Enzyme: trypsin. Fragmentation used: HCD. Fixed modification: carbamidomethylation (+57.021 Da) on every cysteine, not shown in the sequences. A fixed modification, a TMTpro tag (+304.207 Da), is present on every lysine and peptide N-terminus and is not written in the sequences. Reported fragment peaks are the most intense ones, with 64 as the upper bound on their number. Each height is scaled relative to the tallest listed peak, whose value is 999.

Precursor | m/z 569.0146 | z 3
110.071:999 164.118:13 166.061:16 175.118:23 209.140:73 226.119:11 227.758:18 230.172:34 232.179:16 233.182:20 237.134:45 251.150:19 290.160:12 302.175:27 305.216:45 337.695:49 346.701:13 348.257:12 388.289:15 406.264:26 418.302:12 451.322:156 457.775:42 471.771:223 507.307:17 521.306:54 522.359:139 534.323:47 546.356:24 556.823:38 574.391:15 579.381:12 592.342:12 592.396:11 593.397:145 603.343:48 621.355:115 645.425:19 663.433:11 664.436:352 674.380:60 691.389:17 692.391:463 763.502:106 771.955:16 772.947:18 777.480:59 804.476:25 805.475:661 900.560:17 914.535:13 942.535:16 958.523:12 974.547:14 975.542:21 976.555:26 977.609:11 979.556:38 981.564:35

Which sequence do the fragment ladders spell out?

Taking the precursor at m/z 569.0146 with its charge of 3+, we get a neutral mass of 1704.022 Da.

y ions, from the C-terminus, starting at water plus a proton (19.018):
y1 451.322: +432.304 = K(+304.21)
y2 522.359: +71.037 = A
y3 593.397: +71.038 = A
y4 664.436: +71.039 = A
y5 763.502: +99.066 = V
y6 900.560: +137.058 = H
Gap between the last y ion and the whole peptide (MH+): 804.47 = a gap, left open

b series, read from the N-terminus, starting from a proton (1.007):
b1 406.264: +405.257 = T with the terminal +304.21
b ion 534.323: +128.059 = possibly Q, or A + G (order not shown)
b ion 621.355: +87.032 = S
b ion 692.391: +71.036 = A
b ion 805.475: +113.084 = L/I
b ion 942.535: +137.060 = H

Together the steps give T{128.059}SALHVAAAK, with each open stretch written as its mass. Any L could be I.

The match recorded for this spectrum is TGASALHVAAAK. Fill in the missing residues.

- GA: calculated 128.059, observed 128.059
The peptide's calculated mass is 1704.018 Da.

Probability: 99%
Fragment matches:
451.322: y1
522.359: y2
593.397: y3
664.436: y4
763.502: y5
900.560: y6
406.264: b1
534.323: b3
621.355: b4
692.391: b5
805.475: b6
942.535: b7
471.771: b7 2+
521.306: b8 2+
556.823: b9 2+
592.342: b10 2+
603.343: b4-H2O
674.380: b5-H2O
777.480: a6
914.535: a7
209.140: int. HV-CO
237.134: int. HV
251.150: int. LH
110.071: imm H
305.216: intact tag